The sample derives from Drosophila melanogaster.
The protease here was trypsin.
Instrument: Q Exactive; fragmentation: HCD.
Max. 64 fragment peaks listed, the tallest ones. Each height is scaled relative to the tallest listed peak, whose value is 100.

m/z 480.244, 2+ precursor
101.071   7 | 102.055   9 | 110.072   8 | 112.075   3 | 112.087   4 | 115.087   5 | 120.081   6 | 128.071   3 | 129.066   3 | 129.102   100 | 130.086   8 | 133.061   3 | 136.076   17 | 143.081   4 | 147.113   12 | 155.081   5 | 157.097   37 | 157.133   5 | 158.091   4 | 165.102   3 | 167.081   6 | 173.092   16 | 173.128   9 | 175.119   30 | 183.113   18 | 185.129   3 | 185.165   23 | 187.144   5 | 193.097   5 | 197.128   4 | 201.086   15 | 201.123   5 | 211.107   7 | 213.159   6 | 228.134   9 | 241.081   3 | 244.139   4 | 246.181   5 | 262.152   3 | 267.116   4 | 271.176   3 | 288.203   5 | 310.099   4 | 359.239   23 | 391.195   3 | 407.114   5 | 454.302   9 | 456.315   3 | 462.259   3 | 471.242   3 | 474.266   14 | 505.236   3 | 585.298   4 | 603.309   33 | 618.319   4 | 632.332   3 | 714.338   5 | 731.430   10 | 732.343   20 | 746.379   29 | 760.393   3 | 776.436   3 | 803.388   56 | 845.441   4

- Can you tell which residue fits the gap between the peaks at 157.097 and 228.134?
  They sit 71.037 apart, and that matches alanine (A) (residue mass 71.037).

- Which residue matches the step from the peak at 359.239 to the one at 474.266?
  The gap is 115.027, which matches aspartate (D), residue mass 115.027.

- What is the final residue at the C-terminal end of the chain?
  Arginine, symbol R.

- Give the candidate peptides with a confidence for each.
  {"GVAEEDALR": "99%"}

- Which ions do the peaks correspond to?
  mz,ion
102.055,imm(E)
112.087,imm(R-NH3)
129.102,a2
157.097,b2
157.133,internal AL-CO
158.091,y1-NH3
173.092,internal AE-CO
175.119,y1
185.129,internal AL
201.086,internal AE
228.134,b3
271.176,y2-NH3
288.203,y2
359.239,y3
471.242,precursor-H2O(2+)
474.266,y4
585.298,y5-H2O
603.309,y5
714.338,y6-H2O
803.388,y7